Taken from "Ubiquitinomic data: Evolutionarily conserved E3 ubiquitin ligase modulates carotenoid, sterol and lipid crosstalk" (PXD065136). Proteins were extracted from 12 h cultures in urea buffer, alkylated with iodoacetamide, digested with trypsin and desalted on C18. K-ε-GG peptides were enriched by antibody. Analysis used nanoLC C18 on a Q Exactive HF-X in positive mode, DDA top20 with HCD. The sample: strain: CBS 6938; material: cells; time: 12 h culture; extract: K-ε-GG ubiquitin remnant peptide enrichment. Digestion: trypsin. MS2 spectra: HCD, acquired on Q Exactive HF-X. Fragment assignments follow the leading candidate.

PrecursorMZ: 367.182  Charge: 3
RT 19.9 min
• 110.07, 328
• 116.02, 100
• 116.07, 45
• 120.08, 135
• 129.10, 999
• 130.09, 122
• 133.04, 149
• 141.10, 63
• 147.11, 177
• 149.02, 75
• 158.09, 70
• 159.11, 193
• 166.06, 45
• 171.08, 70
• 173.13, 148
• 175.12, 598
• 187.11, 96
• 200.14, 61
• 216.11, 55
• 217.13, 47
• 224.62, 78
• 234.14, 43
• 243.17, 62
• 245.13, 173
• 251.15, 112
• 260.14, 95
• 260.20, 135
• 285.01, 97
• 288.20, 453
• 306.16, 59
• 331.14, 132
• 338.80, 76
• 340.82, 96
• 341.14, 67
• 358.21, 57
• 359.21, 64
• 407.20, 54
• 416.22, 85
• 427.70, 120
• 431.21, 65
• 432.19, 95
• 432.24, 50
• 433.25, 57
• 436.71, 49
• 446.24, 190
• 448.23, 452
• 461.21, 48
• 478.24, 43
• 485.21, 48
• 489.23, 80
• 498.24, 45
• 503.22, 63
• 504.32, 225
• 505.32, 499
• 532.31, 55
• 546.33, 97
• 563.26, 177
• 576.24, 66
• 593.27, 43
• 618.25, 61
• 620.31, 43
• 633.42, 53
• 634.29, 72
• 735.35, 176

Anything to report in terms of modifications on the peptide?
Yes, the peptide bears carbamidomethylation on C7.

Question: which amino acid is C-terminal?
Arginine, symbol R.

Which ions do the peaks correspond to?
y1 +R at 175.12; y2 +L at 288.20; y3 +C[+57.0215] at 448.23; y3²⁺ at 224.62; y4 +D at 563.26; y5 +A at 634.29; y6 +T at 735.35; y7²⁺ +H at 436.71; y1-NH3 at 158.09; y3-NH3 at 431.21; y3-NH3²⁺ at 216.11; y7-H2O²⁺ at 427.70; b5-H2O²⁺ at 260.14; a2 at 200.14; imm. H at 110.07; imm. C(cam) at 133.04

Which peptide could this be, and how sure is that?
NLHTADC[+57.0215]LR
Confidence in the match: 0.99
Could also be: none in contention